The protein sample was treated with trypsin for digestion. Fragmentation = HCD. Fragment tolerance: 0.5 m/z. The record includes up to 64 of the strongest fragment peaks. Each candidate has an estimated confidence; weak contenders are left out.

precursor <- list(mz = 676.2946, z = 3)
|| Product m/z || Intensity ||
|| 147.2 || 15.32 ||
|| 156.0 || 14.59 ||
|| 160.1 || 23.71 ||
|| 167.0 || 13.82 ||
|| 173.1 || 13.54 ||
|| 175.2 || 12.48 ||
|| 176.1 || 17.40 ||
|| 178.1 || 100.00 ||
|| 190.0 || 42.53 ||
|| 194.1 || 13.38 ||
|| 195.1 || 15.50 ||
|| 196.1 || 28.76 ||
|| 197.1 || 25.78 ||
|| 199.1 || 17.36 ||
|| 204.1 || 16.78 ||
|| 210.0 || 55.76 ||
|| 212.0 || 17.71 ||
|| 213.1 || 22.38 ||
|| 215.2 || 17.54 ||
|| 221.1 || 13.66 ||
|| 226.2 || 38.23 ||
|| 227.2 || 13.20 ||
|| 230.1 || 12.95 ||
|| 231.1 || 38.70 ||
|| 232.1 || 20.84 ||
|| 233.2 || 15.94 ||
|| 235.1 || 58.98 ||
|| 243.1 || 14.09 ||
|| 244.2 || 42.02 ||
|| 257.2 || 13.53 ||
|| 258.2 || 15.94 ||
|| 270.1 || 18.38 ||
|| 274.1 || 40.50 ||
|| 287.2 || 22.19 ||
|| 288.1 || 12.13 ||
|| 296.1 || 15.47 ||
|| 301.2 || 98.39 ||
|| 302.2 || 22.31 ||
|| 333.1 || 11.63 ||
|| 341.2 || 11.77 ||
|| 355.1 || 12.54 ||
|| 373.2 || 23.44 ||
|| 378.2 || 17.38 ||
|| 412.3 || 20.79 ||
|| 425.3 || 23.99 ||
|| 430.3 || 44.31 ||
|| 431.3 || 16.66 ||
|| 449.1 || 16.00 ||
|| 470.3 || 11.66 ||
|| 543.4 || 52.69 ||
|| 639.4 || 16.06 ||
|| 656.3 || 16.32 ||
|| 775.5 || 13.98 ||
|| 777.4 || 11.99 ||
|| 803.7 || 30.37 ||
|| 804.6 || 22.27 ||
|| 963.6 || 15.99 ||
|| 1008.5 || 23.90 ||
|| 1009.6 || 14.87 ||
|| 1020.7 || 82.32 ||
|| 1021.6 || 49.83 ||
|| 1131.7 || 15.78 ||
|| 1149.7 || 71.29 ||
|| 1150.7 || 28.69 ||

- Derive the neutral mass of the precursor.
  With 1.00728 as the proton mass, (m/z − 1.00728) × 3 = 2025.862 Da.

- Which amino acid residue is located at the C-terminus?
  Lysine, written K.

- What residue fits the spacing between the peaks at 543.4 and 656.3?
  They sit 112.9 apart, and that matches leucine or isoleucine (L/I) (residue mass 113.1).

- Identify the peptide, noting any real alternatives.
  (+57.02)-C(+57.02)C(+57.02)AADDKEGC(+57.02)FLLEGPK
Estimated confidence: 90%

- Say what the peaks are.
  147.2 is y1, 244.2 is y2, 301.2 is y3, 430.3 is y4, 543.4 is y5, 656.3 is y6, 803.7 is y7, 963.6 is y8, 1020.7 is y9, 1149.7 is y10, 378.2 is b2, 449.1 is b3, 226.2 is y2-H2O, 412.3 is y4-H2O, 190.0 is a1, 639.4 is y11^2 or y6-NH3, 431.3 is y4 isotope, 1021.6 is y9 isotope, 1150.7 is y10 isotope

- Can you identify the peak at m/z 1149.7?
  That's y10 at m/z 1149.7, in other words the last 10 residues (EGCFLLEGPK), charge 1+.

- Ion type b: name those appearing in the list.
  b2 and b3.